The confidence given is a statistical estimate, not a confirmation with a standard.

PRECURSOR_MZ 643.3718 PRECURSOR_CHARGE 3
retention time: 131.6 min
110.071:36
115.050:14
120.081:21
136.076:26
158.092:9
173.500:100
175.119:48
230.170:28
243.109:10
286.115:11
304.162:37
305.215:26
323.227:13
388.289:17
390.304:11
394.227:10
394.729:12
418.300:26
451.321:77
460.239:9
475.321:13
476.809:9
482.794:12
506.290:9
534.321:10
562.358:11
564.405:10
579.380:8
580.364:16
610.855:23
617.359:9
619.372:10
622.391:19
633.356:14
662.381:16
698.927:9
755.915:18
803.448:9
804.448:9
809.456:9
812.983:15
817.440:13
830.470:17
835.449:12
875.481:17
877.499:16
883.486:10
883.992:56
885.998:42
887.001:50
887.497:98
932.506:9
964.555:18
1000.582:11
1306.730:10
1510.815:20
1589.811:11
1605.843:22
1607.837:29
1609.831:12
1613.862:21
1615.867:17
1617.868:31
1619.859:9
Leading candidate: (tmtpro)-IGFLNDK(tmtpro)VEER (confidence 99%)
PTMs: a TMTpro tag on the N-terminus and a TMTpro tag on K7
Monoisotopic mass: 1927.1024 Da
Precursor error: -4.6 ppm
Share of listed intensity explained: 26%
Cleavages seen: 7 of 10
Source protein: 7-methylguanosine phosphate-specific 5'-nucleotidase (Nt5c3b, Q3UFY7)
Protein positions: 250-260
Order not shown by the fragments: L4-D6, V8-E9
Annotation: F immonium (120.081), y1-NH3 (158.092), y1 (175.119), y2 (304.162), tag ion (305.215), a1 (390.304), b1 (418.300), b2 (475.321), y5++ (482.794), b3 (622.391), internal-NDK(tmtpro) (662.381), b7++ (698.927), y10++ (755.915), b9++ (812.983), b10++ (877.499), p++ (964.555), y8 (1306.730), y10 (1510.815)

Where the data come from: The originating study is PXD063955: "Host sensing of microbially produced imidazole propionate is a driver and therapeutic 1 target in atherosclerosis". The material is from Mus musculus. Peptides were generated by digestion with trypsin. Instrument = Orbitrap Fusion; fragmentation = HCD.